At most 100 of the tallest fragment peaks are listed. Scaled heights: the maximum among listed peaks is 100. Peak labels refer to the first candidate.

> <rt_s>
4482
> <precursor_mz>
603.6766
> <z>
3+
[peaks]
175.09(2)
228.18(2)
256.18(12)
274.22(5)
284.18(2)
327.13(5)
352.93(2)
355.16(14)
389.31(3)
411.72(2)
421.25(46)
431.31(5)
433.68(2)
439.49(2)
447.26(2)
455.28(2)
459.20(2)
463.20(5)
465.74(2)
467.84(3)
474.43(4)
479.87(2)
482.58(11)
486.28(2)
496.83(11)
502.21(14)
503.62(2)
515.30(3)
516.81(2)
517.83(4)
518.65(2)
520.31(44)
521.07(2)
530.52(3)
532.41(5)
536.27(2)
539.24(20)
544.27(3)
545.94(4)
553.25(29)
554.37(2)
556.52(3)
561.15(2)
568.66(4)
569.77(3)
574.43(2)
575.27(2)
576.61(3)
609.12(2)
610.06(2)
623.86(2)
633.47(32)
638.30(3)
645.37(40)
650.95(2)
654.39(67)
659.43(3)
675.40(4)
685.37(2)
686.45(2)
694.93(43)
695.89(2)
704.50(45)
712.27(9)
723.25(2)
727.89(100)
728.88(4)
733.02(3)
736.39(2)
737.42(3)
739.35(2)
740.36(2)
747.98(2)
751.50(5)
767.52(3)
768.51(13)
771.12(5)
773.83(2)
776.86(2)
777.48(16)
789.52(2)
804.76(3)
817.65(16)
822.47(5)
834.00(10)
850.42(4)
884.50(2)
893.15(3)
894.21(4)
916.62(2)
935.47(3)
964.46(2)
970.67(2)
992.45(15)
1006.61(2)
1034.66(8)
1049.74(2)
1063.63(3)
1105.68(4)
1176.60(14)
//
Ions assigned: 228.18: a3 | 256.18: b3 | 274.22: y2 | 355.16: b4 | 421.25: y3 | 447.26: b8^2 | 496.83: b9^2 | 502.21: b5 | 520.31: y4 | 532.41: y9^2 | 553.25: b10^2 | 633.47: y5 | 645.37: b12^2 | 654.39: y11^2 | 694.93: b13^2 | 704.50: y6 | 727.89: y12^2 | 768.51: b14^2 | 777.48: y13^2 | 817.65: y7 | 834.00: y14^2 | 916.62: y8 | 992.45: b9 | 1063.63: y9 | 1105.68: b10 | 1176.60: b11
Top hit: AAIVFPM[Oxidation]M[Oxidation]VLALVFVR, 0.99
Modifications: oxidation on M7 and oxidation on M8 | Monoisotopic mass: 1808.0093 Da | Matched intensity: 72% | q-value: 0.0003 | Neutral mass: 1808.008 Da | Order not fixed by the main ion series: P6-M7, V15-R16

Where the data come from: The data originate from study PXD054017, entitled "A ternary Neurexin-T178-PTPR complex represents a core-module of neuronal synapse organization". Species listed for the study: Mus musculus and Rattus norvegicus. Sample conditions: material: brain membrane fraction; treatment: affinity purification with anti-TAFA2; method: Orbitrap Elite, CID top10. Proteolytic enzyme: trypsin. For these spectra the fragmentation method was CID. Fragments were measured at unit resolution, so match them within 0.5 m/z.